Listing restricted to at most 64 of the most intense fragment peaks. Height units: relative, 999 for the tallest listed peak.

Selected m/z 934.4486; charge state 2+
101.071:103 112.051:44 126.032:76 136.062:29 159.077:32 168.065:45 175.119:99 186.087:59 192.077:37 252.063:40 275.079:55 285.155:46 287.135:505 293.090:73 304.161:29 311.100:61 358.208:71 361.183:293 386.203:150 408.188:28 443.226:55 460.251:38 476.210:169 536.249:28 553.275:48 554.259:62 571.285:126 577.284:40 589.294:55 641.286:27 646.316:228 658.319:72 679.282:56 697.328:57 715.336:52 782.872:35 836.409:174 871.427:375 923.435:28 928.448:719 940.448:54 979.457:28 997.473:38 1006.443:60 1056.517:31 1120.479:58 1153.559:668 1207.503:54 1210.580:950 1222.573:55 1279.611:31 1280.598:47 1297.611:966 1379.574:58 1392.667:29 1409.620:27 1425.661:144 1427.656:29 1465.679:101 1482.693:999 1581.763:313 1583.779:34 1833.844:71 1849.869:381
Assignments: 101.071 imm(Q); 159.077 b2; 175.119 y1; 186.087 internal GQ; 285.155 internal GQV; 287.135 b3; 304.161 y2; 358.208 a4; 361.183 y3; 386.203 b4; 443.226 b5; 476.210 y4; 553.275 b6-18; 554.259 b6-17; 571.285 b6; 577.284 y11^2; 589.294 y5; 641.286 b7-17; 646.316 y6; 658.319 b7; 697.328 b8-18; 715.336 b8; 782.872 y16-17^2; 871.427 y8; 928.448 y9; 940.448 b10; 979.457 b11-18; 997.473 b11; 1153.559 y11; 1210.580 y12; 1222.573 b13; 1279.611 b14; 1280.598 y13-17; 1297.611 y13; 1425.661 y14; 1465.679 y15-17; 1482.693 y15; 1581.763 y16
Ranked matches:
1. TGQVGQSGPQGPQGLDGER: secure
Modified residues: none | Molecular formula: C75H122N26O30 | Precursor error: +0.3 ppm | Share of listed intensity explained: 83% | Bonds covered: 15 of 18 | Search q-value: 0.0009 | From protein: Fibrillar collagen NC1 domain-containing protein (A0A913YIW6) | Residues: 819-837 | Protein's organism: Exaiptasia diaphana | Measured neutral mass: 1866.883 Da

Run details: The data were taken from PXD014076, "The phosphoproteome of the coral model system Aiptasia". Organism: Exaiptasia diaphana. Experimental condition: material: whole anemones; extract: TiO2 phosphopeptide enrichment after high pH fractionation. The sample was digested using trypsin. Fragment m/z values are singly charged equivalents where a charge could be assigned, and as recorded otherwise.